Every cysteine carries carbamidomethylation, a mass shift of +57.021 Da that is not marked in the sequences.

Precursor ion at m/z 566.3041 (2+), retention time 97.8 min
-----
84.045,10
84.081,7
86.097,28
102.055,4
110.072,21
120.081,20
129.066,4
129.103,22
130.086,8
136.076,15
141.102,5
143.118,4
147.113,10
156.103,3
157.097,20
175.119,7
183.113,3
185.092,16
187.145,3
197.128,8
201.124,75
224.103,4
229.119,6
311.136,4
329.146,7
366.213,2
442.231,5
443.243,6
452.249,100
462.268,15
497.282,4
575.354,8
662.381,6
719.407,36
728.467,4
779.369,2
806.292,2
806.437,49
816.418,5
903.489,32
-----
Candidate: DIPSGSLSLSR
How sure: very high, 99%
Modified residues: none; Molecular formula: C47H82N14O18; Calculated monoisotopic mass: 1130.5932 Da; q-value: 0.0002; Source protein: Bifunctional protein GlmU (glmU, O25393); Measured neutral mass: 1130.594 Da
Peak labels:
- y(9)++, 452.249
- a(2)+, 201.124
- y(8)+, 806.437
- y(7)+, 719.407
- y(9)+, 903.489
- imm L/I, 86.097
- int(PS-CO), 157.097
- int(PS), 185.092
- y(4)+, 462.268
- y(5)+, 575.354
- y(1)+, 175.119
- int(PSGS), 329.146
- b(2)+, 229.119
- y(9)-H2O++, 443.243
- y(6)+, 662.381
- int(PSGSL), 442.231

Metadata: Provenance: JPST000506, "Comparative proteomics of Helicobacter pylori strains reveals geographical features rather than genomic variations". Recorded for this sample: organism: Helicobacter pylori. The proteins were cleaved with trypsin.